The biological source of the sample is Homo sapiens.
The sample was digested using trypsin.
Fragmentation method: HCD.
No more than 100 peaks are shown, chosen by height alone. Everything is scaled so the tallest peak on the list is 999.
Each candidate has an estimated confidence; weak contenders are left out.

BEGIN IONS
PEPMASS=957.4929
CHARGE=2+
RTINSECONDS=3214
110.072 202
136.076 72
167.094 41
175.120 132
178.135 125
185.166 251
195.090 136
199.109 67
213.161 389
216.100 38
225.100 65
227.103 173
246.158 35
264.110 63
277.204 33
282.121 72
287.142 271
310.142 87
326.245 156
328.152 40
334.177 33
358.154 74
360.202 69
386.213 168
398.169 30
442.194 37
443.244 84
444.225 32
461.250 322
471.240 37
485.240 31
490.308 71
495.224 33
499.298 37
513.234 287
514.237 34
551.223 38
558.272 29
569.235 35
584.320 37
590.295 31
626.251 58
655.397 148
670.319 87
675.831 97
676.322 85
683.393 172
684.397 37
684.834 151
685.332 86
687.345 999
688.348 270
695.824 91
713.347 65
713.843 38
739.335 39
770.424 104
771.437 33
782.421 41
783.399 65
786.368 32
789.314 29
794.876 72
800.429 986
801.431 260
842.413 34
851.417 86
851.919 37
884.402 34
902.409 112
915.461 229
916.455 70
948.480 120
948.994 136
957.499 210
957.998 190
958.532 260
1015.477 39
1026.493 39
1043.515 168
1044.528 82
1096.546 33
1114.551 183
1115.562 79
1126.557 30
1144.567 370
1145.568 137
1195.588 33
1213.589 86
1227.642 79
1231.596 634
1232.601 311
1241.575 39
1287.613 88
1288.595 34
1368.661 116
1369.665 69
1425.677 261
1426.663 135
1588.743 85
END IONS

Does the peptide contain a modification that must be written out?
Nope.

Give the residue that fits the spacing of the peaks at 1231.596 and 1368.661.
The observed gap, 137.065, agrees with the residue mass of histidine (H), 137.059.

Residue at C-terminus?
Arginine, written R.

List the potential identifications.
LVLYGHSTQDLPETNAR - 0.99

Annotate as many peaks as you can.
175.12  y1
246.16  y2
360.20  y3
461.25  y4
590.30  y5
687.35  y6
800.43  y7
915.46  y8
1043.52  y9
1144.57  y10
1231.60  y11
1368.66  y12
684.83  y12++
1425.68  y13
713.35  y13++
1588.74  y14
794.88  y14++
851.42  y15++
213.16  b2
326.25  b3
683.39  b6
770.42  b7
1114.55  b10
1227.64  b11
443.24  y4-H2O
444.23  y4-NH3
670.32  y6-NH3
782.42  y7-H2O
783.40  y7-NH3
1026.49  y9-NH3
1126.56  y10-H2O
1213.59  y11-H2O
675.83  y12-H2O++
676.32  y12-NH3++
786.37  y14-NH3++
842.41  y15-H2O++
1096.55  b10-H2O
185.17  a2
655.40  a6
948.48  precursor-H2O++
948.99  precursor-NH3++
957.50  precursor++
167.09  internal-GH-CO
195.09  internal-GH
199.11  internal-PE-CO
216.10  internal-TN
225.10  internal-HS
227.10  internal-PE
264.11  internal-GHS-H2O
282.12  internal-GHS
310.14  internal-PET-H2O
328.15  internal-PET
334.18  internal-LYG
358.15  internal-YGH
442.19  internal-PETN
471.24  internal-LYGH
513.23  internal-PETNA
110.07  Imm-H
136.08  Imm-Y
514.24  internal-PETNA iso1
684.40  b6 iso1
685.33  y12++ iso1
688.35  y6 iso1
713.84  y13++ iso1
801.43  y7 iso1
851.92  y15++ iso1
958.00  precursor++ iso1
1115.56  b10 iso1
1145.57  y10 iso1
1232.60  y11 iso1
1369.67  y12 iso1

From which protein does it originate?
Chymotrypsin-like elastase family member 1 (CELA1, Q9UNI1), residues 2 to 18.

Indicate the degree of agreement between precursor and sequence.
Error +3.6 ppm vs. calculated m/z 957.4894.